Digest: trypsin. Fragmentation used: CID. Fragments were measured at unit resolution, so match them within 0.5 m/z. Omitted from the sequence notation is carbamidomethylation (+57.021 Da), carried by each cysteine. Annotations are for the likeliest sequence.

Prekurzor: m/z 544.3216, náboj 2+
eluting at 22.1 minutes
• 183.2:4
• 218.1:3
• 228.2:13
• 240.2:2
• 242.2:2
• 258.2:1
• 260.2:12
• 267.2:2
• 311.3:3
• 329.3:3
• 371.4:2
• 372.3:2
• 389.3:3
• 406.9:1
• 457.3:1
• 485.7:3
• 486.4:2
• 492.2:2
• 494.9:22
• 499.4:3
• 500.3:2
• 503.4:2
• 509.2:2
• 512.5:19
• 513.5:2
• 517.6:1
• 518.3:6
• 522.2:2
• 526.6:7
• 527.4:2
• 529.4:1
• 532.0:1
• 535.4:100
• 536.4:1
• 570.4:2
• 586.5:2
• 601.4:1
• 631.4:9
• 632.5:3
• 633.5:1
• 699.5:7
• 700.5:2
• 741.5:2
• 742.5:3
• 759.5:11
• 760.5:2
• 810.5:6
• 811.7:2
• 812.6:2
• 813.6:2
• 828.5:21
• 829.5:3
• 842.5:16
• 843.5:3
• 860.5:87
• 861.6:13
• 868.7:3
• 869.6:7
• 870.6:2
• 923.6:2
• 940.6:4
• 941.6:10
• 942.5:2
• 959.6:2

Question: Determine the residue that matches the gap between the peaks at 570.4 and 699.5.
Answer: The gap equals 129.1 and corresponds to glutamate (E), which has a residue mass of 129.0.

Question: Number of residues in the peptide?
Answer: 9 residues long.

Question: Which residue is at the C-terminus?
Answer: K, that is, lysine.

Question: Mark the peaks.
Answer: y2 at 260.2; y3 at 389.3; y4 at 518.3; y5 at 631.4; y6 at 759.5; y7 at 860.5; y8^2+ at 494.9; b2 at 228.2; b3 at 329.3; b5 at 570.4; b6 at 699.5; b7 at 828.5; b8 at 941.6; y2-18 at 242.2; y6-18 at 741.5; y6-17 at 742.5; y7-18 at 842.5; b3-18 at 311.3; b7-18 at 810.5; b8-18 at 923.6; p-18^2+ at 535.4; y5 iso1 at 632.5; b6 iso1 at 700.5; y6 iso1 at 760.5; b7 iso1 at 829.5; y7 iso1 at 861.6; b8 iso1 at 942.5

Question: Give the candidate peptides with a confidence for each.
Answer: VKTQIEELK [near certain, 99%]

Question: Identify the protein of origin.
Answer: thioredoxin-dependent peroxiredoxin (NWMN_1755, A0A0H3K9A6), residues 139 to 147.